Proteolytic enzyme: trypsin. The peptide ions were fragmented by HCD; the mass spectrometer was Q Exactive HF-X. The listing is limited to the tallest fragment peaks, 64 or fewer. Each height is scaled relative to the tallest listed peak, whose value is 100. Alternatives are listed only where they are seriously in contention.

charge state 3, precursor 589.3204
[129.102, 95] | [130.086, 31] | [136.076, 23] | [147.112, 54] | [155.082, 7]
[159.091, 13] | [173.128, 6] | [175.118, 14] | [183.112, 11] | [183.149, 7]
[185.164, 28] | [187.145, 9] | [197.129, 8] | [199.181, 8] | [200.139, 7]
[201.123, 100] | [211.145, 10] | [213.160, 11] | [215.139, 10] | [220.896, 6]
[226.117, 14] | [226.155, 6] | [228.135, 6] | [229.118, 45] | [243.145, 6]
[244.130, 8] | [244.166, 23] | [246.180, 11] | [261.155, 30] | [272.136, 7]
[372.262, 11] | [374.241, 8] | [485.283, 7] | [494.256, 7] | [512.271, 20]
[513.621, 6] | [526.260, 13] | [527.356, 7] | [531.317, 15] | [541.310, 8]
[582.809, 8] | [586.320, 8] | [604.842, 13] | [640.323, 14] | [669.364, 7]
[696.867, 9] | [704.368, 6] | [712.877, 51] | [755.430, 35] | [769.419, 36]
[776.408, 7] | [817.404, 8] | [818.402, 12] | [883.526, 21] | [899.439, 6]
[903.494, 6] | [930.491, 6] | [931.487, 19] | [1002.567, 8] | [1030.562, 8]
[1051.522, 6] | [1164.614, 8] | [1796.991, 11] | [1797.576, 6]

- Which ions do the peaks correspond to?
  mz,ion
201.123,a2
129.102,y1-H2O
147.112,y1
712.877,y12 2+
229.118,b2
769.419,y13 2+
130.086,y1-NH3
261.155,y2
244.166,y4 2+
640.323,b11 2+
604.842,y10 2+
696.867,b12 2+
244.130,y2-NH3
374.241,y3
669.364,y11 2+
200.139,int(IN-CO)
704.368,y12-NH3 2+
228.135,int(IN)
243.145,y2-H2O

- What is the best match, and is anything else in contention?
  DLISEHRGLEELINK
Probability correct: 99%
Competing matches: nothing close